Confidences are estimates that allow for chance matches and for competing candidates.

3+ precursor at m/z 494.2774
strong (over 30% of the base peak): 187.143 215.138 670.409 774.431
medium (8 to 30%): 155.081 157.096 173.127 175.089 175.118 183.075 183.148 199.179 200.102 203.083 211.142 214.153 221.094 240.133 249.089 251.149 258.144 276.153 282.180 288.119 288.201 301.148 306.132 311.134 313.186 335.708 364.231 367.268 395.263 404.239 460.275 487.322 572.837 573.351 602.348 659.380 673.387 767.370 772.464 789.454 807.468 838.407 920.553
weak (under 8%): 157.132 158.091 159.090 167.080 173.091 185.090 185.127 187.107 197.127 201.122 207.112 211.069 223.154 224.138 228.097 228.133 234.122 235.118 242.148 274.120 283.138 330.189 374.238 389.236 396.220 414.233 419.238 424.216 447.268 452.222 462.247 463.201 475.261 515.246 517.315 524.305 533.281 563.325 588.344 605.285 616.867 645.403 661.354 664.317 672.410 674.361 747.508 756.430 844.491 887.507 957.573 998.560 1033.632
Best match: M(ox)TAQLIHPIAIEK (prob. 0.99)
PTMs: oxidation on M1
Monoisotopic mass: 1479.8119 Da
Precursor mass error: -1.1 ppm
Intensity explained: 35%
Cleavages seen: 9 of 12
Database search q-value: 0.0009
Precursor neutral mass: 1479.810 Da
Residues the ladder does not order: M1-T2, A3-Q4, E12-K13
Annotation: 185.090 -> b2-CH4SO | 221.094 -> a2 | 249.089 -> b2 | 258.144 -> y2-H2O | 276.153 -> y2 | 282.180 -> int(PIA) | 283.138 -> int(TAQ-H2O) | 301.148 -> int(TAQ) | 313.186 -> int(AQL) | 335.708 -> y6++ | 364.231 -> int(LIH) | 389.236 -> y3 | 395.263 -> int(PIAI) | 404.239 -> y7++ | 414.233 -> int(TAQL) | 419.238 -> int(HPIA) | 460.275 -> y4 | 517.315 -> y9++ | 524.305 -> int(PIAIE) | 572.837 -> y10-NH3++ | 573.351 -> y5 | 616.867 -> y11++ | 670.409 -> y6 | 789.454 -> y7-H2O | 807.468 -> y7 | 920.553 -> y8 | 1033.632 -> y9

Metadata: Peptides were produced with trypsin as the protease. Measured on Q Exactive.